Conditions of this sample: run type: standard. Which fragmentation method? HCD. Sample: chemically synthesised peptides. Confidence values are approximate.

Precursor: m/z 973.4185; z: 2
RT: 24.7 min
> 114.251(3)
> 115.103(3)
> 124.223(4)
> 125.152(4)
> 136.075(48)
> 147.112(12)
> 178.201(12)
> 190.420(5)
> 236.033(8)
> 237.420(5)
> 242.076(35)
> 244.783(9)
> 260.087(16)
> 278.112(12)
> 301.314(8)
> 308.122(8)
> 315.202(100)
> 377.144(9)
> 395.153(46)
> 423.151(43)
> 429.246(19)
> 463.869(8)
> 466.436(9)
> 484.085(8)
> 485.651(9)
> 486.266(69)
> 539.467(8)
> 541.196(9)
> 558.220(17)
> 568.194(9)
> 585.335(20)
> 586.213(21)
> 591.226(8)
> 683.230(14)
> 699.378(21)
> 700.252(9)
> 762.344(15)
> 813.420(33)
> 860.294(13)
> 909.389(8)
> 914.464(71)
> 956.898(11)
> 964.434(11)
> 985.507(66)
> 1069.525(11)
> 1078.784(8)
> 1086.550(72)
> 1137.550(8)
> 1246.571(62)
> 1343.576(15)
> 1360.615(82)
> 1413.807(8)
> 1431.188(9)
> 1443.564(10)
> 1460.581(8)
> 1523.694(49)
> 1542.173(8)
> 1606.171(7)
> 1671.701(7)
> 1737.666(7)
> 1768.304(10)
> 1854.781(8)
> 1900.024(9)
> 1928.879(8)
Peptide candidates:
#1 DSGYYNC(+57.02)TATNNVGNPAK (firm)
Mods: carbamidomethylation on C7 | Monoisotopic mass: 1944.8272 Da | Intensity explained: 78% | Cleavages seen: 14 of 17 | Neutral mass: 1944.822 Da | Residues the ladder does not order: D1-G3, P16-A17
Annotated peaks: 136.075 imm Y; 147.112 y1; 242.076 b3-H2O; 260.087 b3; 278.112 YN internal; 308.122 SGY internal; 315.202 y3; 395.153 a4; 423.151 b4; 429.246 y4; 486.266 y5; 558.220 a5; 585.335 y6; 586.213 b5; 683.230 b6-NH3; 699.378 y7; 700.252 b6; 762.344 y14²⁺; 813.420 y8; 860.294 b7; 914.464 y9; 985.507 y10; 1069.525 y11-NH3; 1086.550 y11; 1246.571 y12; 1360.615 y13; 1443.564 b13-NH3; 1460.581 b13; 1523.694 y14